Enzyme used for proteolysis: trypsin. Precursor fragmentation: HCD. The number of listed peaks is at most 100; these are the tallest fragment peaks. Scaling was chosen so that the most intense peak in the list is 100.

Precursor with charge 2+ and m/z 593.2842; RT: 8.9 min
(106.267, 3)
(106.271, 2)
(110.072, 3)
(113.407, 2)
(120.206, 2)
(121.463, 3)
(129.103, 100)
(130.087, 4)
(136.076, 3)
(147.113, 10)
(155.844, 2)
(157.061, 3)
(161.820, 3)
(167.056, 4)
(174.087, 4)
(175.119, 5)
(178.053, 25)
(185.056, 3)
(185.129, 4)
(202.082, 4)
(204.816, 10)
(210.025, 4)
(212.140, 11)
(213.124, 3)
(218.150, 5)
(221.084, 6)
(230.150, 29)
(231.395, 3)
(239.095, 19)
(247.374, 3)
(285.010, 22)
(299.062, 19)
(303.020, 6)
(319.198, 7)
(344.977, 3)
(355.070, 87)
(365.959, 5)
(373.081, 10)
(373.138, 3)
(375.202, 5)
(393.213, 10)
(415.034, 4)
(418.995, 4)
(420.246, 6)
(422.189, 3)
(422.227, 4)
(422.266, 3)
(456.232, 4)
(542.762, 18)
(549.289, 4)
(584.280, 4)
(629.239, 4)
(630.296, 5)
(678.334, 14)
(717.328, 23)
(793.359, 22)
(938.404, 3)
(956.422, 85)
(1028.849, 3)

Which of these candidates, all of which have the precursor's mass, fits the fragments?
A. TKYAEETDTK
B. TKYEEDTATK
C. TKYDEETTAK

Best fit: C

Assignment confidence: 99%
Peaks accounted for:
y1-18: 129.10
y8: 956.42
b2: 230.15
y7: 793.36
y9^2: 542.76
y6: 678.33
b2-18: 212.14
b3: 393.21
y1: 147.11
y3: 319.20
y4: 420.25
y2: 218.15
b3-18: 375.20
prec-18^2: 584.28
y1-17: 130.09
y5: 549.29
b2-17: 213.12
y8-18: 938.40
immonium Y: 136.08